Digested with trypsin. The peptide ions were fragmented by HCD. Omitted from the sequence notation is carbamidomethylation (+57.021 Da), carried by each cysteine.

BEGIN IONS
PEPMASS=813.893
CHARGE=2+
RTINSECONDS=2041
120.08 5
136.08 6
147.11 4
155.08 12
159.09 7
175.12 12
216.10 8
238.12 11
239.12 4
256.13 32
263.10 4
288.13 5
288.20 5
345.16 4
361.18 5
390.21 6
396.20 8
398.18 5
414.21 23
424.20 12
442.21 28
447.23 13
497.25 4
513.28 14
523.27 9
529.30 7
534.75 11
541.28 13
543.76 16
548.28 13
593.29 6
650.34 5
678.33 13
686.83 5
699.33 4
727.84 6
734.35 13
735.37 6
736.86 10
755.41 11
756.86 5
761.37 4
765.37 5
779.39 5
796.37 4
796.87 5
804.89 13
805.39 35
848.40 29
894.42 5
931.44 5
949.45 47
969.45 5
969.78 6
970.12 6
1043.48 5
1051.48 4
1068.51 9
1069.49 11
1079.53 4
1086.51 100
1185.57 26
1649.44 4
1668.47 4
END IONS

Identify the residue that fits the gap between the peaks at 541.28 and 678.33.
It works out to 137.05, which fits histidine (H) (residue mass 137.06).

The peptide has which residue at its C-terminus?
Residue: arginine (R).

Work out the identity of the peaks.
155.08 [b2], 159.09 [immonium W], 175.12 [y1], 216.10 [int(TN)], 238.12 [b3-H2O], 239.12 [int(HT)], 256.13 [b3], 288.13 [int(TW)], 345.16 [int(GTW)], 390.21 [y4], 414.21 [a4], 424.20 [b4-H2O], 442.21 [b4], 447.23 [y5], 513.28 [a5], 523.27 [b5-H2O], 534.75 [y10-H2O++], 541.28 [b5], 543.76 [y10++], 548.28 [y6], 593.29 [y11++], 650.34 [a6], 678.33 [b6], 727.84 [y13-H2O++], 734.35 [y7], 736.86 [y13++], 761.37 [b7-H2O], 765.37 [y14++], 804.89 [p-H2O++], 848.40 [y8], 931.44 [y9-H2O], 949.45 [y9], 1068.51 [y10-H2O], 1069.49 [y10-NH3], 1086.51 [y10], 1185.57 [y11]

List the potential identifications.
1) PGTWVHTNWTGTGGR (prob. 0.99)

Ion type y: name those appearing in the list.
y1, y4, y5, y6, y7, y8, y9, y10, y11, y13 and y14.

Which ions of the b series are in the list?
b2, b3, b4, b5 and b6.

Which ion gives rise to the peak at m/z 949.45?
The peak at m/z 949.45 belongs to y9, i.e. the last 9 residues (TNWTGTGGR), charge 1+.

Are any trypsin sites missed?
None were missed.